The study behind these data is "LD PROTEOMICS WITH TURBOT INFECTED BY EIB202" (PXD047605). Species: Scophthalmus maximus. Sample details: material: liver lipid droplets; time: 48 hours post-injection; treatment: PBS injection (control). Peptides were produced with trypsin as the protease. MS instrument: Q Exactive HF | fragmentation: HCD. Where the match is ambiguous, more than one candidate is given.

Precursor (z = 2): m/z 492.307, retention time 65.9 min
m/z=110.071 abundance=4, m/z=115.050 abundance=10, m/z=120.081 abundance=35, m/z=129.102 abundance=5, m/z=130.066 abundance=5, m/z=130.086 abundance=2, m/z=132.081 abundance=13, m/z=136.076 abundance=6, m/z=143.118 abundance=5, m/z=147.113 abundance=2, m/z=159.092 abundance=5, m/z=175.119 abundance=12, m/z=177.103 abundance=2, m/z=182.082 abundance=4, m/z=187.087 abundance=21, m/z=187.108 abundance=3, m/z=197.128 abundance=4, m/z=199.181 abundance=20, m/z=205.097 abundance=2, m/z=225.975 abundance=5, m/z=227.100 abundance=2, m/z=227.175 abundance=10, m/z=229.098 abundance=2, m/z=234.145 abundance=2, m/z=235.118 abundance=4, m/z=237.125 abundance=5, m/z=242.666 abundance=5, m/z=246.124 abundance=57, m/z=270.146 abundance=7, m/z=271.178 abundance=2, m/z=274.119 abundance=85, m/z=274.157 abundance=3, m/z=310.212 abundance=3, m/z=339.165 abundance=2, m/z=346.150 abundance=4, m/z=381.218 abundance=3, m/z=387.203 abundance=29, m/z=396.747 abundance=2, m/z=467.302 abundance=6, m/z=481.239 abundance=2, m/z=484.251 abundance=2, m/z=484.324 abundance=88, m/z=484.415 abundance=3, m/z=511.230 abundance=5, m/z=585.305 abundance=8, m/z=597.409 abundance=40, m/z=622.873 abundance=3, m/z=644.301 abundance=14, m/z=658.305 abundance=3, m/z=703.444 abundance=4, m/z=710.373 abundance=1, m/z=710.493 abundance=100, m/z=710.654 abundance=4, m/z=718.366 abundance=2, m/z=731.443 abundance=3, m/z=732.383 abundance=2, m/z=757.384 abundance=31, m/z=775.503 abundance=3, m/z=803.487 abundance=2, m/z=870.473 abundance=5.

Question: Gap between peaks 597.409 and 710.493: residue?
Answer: The distance between the peaks is 113.084, which fits the residue mass of leucine or isoleucine (L/I), 113.084.

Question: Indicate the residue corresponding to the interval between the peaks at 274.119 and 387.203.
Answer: The interval measures 113.084 and matches leucine or isoleucine (L/I), residue mass 113.084.

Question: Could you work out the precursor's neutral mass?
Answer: First m/z − 1.00728, then × 2: 982.599 Da.

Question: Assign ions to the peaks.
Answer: {"y1 +R": 175.119, "y4 +PVI": 484.324, "y4(2+)": 242.666, "y5 +I": 597.409, "y6 +L": 710.493, "b2 +SW": 274.119, "b3 +L": 387.203, "y2-17": 271.178, "y4-17": 467.302, "a2": 246.124, "int(PV)": 197.128, "int(LI-28)": 199.181, "int(LI)": 227.175, "int(IPV)": 310.212, "imm(W)": 159.092}

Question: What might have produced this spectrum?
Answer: SWLIPVIR (90%)